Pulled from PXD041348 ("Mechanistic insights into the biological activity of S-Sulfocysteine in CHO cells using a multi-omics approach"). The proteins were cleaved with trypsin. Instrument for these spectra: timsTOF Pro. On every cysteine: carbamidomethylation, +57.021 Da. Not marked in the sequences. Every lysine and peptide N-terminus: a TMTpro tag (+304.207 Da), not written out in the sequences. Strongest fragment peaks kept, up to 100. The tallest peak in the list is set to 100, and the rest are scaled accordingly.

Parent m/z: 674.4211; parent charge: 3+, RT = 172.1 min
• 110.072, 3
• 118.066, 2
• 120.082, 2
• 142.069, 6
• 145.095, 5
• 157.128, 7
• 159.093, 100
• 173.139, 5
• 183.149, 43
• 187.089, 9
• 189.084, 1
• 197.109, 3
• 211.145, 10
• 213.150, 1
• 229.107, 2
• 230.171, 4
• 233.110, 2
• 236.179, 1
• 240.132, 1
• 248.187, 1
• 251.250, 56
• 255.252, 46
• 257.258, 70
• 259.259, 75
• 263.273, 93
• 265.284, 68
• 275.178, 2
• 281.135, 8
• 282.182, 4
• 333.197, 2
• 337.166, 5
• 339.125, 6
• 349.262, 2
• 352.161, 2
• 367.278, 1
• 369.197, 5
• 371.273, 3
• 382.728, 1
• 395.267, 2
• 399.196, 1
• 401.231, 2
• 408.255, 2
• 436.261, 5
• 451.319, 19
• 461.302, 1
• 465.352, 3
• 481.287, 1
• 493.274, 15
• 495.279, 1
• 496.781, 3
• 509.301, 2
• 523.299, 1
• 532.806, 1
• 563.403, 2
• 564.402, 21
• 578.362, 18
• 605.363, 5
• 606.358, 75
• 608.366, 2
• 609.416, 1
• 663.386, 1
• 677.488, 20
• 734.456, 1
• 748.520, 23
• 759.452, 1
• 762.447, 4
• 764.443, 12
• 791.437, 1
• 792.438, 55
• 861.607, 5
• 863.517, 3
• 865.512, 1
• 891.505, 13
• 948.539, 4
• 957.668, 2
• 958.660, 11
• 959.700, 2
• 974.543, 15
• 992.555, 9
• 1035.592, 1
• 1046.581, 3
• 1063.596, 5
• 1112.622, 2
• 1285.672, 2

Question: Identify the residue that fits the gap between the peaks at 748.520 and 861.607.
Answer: Gap of 113.087 observed, consistent with residue mass 113.084 for leucine or isoleucine (L/I).

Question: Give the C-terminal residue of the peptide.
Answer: Lysine, symbol K.

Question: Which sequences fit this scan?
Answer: MGLWVTAPIALLK [firm]

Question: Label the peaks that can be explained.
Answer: y1 451.32; y2 564.40; y3 677.49; y4 748.52; y5 861.61; y6 958.66; b2 493.27; b3 606.36; b4 792.44; b5 891.51; b6 992.56; b7 1063.60; b6-H2O 974.54; a1 408.26; a3 578.36; a4 764.44; a5 863.52; a7 1035.59; internal API 282.18; internal PIAL 395.27; Imm-W 159.09

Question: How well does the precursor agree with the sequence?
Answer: The theoretical value, m/z 674.4208, yields a relative error of +0.5 ppm.

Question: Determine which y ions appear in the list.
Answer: y1, y2, y3, y4, y5 and y6.

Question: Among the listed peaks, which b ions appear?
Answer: b2, b3, b4, b5, b6 and b7.

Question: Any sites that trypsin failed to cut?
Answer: Missed sites: 0.